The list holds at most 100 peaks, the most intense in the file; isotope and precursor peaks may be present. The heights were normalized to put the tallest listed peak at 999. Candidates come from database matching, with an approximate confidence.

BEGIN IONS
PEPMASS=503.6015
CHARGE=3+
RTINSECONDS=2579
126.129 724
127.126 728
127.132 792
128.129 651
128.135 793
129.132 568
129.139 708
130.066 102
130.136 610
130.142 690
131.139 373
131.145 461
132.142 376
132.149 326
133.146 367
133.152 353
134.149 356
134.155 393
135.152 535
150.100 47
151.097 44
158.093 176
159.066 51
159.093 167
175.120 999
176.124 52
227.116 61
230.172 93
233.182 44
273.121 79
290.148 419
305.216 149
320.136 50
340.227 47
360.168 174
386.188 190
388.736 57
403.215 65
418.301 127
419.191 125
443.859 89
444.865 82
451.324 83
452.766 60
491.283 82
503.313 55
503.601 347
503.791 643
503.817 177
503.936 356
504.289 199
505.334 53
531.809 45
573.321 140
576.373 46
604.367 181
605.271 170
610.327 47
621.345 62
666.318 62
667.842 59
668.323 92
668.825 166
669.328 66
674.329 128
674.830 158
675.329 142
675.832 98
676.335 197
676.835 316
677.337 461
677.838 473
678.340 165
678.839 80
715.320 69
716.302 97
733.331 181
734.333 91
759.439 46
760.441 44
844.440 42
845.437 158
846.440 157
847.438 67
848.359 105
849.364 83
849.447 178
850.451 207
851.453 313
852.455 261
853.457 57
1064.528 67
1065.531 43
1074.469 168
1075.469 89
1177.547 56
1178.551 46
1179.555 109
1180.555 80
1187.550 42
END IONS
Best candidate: (+304.21)-LSRDQWEDR, near certain
Theoretical neutral mass: 1507.7704 Da
Precursor error: +8.1 ppm
Intensity explained: 66%
Bond coverage: 8 of 8
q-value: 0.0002
Protein match: Ezrin (Ezr, P26040)
Residues: 163-171
Taxon: Mus musculus
Neutral mass: 1507.783 Da
Residues whose order the peaks leave open: none
Peak annotations: 175.120 -> y1; 290.148 -> y2; 419.191 -> y3; 605.271 -> y4; 733.331 -> y5; 848.359 -> y6; 418.301 -> b1; 505.334 -> b2; 388.736 -> b4²⁺; 452.766 -> b5²⁺; 610.327 -> b7²⁺; 667.842 -> b8²⁺; 158.093 -> y1-NH3; 273.121 -> y2-NH3; 715.320 -> y5-H2O; 716.302 -> y5-NH3; 1074.469 -> y8-NH3; 759.439 -> b4-NH3; 503.601 -> precursor³⁺; 159.093 -> imm(W); 305.216 -> intact tag; 126.129 -> reporter; 127.126 -> reporter; 127.132 -> reporter; 128.129 -> reporter; 128.135 -> reporter; 129.132 -> reporter; 129.139 -> reporter; 130.136 -> reporter; 130.142 -> reporter; 131.139 -> reporter; 131.145 -> reporter; 132.142 -> reporter; 132.149 -> reporter; 133.146 -> reporter; 133.152 -> reporter; 134.149 -> reporter; 134.155 -> reporter; 135.152 -> reporter; 176.124 -> y1 iso1; 503.936 -> precursor³⁺ iso1; 734.333 -> y5 iso1; 760.441 -> b4-NH3 iso1; 849.364 -> y6 iso1; 1075.469 -> y8-NH3 iso1

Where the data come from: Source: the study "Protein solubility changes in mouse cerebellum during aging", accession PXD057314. The sample originates from Mus musculus. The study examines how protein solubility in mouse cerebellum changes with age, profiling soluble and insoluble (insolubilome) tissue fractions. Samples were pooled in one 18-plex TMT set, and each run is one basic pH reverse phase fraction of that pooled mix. Tissue fractions separated on short gels, in-gel trypsin digestion, TMT 18-plex labelling, pooling, basic pH RP offline fractionation, then nano C18 RP LC-MS/MS (90 min) on Orbitrap Exploris 480 in data-dependent HCD mode. Experimental condition: run type: fraction series; material: cerebellum; fraction: 54. Protease used: trypsin. MS2 spectra: HCD, acquired on Orbitrap Exploris 480.